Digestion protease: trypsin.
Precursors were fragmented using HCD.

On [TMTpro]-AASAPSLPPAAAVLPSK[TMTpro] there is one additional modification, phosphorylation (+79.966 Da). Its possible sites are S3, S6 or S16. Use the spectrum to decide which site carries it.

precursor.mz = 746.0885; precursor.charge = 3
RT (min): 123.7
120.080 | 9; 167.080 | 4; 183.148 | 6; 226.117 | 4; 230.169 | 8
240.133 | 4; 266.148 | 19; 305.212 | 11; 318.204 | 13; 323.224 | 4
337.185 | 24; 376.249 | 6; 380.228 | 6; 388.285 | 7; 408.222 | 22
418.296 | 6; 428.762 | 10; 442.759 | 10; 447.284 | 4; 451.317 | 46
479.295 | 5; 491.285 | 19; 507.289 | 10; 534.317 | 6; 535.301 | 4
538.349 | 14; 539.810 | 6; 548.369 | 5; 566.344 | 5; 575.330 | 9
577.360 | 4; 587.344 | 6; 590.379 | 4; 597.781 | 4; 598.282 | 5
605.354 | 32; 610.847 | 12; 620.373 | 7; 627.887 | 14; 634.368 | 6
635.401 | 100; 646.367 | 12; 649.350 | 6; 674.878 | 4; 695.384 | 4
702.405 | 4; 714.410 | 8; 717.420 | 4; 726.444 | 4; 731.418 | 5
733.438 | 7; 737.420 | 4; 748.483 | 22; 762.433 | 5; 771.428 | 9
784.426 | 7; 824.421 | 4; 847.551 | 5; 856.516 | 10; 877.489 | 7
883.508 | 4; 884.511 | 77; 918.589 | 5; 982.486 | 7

The modification must be on S6, not on S3, to fit b3 at 534.317, b4 at 605.354 and b5 at 702.405. Supporting ion data: y10(2+) at 627.887, y3 at 635.401 and y4 at 748.483. Fit: S6, not S16. The site of modification is S6; the peptide is [TMTpro]-AASAPS[Phospho]LPPAAAVLPSK[TMTpro].

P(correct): 0.99
Peak labels:
mz,ion
451.317,y1
538.349,y2
635.401,y3
318.204,y3(2+)
748.483,y4
847.551,y5
918.589,y6
627.887,y10(2+)
376.249,b1
447.284,b2
534.317,b3
605.354,b4
702.405,b5
982.486,b7
587.344,b4-H2O
771.428,b6-H3PO4
884.511,b7-H3PO4
577.360,a4
240.133,PAA internal
266.148,PPA internal
337.185,PPAA internal
408.222,PPAAA internal
507.289,PPAAAV internal
305.212,tag ion